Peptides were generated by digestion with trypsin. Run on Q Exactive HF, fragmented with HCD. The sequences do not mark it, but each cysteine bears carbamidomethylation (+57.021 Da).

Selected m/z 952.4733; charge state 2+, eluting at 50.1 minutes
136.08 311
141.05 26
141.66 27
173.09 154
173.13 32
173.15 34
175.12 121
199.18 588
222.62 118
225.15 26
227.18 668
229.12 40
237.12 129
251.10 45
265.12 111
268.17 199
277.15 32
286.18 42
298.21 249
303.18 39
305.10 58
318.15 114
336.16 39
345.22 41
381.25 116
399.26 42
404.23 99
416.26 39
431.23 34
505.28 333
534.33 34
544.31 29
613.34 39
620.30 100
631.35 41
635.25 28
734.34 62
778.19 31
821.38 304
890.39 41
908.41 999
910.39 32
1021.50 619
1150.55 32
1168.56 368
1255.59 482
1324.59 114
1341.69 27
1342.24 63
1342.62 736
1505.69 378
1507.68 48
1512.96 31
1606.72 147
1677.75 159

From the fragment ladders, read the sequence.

Charge 2+ and m/z 952.4733 put the neutral mass of the precursor at 1902.932 Da.

Beginning at water plus a proton (19.018), read the y ions from the C-terminus:
y1 175.12: +156.10 = R
y2 303.18: +128.06 = Q
y3 404.23: +101.05 = T
y4 505.28: +101.05 = T
y5 620.30: +115.02 = D
y6 734.34: +114.04 = N
y7 821.38: +87.04 = S
y8 908.41: +87.03 = S
y9 1021.50: +113.09 = L/I
y10 1168.56: +147.06 = F
y11 1255.59: +87.03 = S
y12 1342.62: +87.03 = S
y13 1505.69: +163.07 = Y
Going from the last y ion to the whole peptide (MH+): 398.25 = residues not identified by this step

Starting from a proton (1.007), the b series reads from the N-terminus:
b2 227.18: +226.17 = maybe L/I + L/I
b3 298.21: +71.03 = A
b4 399.26: +101.05 = T

These singly charged ions give only part of the sequence: (226.17 Da)ATYSSFLSSNDTTQR. Leu and Ile weigh the same, so both are written L.

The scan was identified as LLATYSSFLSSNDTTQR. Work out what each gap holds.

226.17 Da is LL, whose residues add up to 226.168.
The whole peptide comes to 1902.932 Da, against 1902.932 measured.

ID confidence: 0.99
Fragment annotation: 136.08 imm. Y, 173.09 int. AT, 175.12 y1+, 199.18 a2+, 227.18 b2+, 237.12 int. TY-CO, 251.10 int. YS, 265.12 int. TY, 268.17 int. LAT-H2O, 286.18 int. LAT, 298.21 b3+, 303.18 y2+, 318.15 int. ATY-H2O, 336.16 int. ATY, 381.25 b4-H2O+, 399.26 b4+, 404.23 y3+, 505.28 y4+, 544.31 b5-H2O+, 620.30 y5+, 631.35 b6-H2O+, 734.34 y6+, 821.38 y7+, 890.39 y8-H2O+, 908.41 y8+, 1021.50 y9+, 1150.55 y10-H2O+, 1168.56 y10+, 1255.59 y11+, 1324.59 y12-H2O+, 1342.62 y12+, 1505.69 y13+, 1606.72 y14+, 1677.75 y15+